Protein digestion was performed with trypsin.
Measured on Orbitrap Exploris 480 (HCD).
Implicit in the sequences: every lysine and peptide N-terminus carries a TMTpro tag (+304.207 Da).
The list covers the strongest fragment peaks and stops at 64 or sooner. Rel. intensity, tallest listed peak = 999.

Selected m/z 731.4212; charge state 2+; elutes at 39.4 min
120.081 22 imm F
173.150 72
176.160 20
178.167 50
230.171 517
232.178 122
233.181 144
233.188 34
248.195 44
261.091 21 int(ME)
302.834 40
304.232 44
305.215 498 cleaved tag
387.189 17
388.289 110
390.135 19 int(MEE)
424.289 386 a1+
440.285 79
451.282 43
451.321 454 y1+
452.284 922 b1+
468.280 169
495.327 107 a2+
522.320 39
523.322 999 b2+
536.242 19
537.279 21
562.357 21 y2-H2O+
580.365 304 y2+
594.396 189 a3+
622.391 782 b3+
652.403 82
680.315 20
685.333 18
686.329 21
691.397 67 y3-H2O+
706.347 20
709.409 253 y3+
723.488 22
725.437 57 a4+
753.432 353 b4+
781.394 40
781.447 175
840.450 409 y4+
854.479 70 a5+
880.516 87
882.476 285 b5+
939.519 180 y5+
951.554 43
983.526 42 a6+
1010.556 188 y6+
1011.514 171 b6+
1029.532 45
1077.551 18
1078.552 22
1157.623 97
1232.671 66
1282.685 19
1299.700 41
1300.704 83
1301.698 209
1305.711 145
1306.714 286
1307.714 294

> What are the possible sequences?
FAVMEEK (0.99)
Probably mixed in: YLAEVAAGDDKK, charge 3, m/z 731.43; its peaks: b3+ 652.403, b4+ 781.447, b5+ 880.516, b6+ 951.554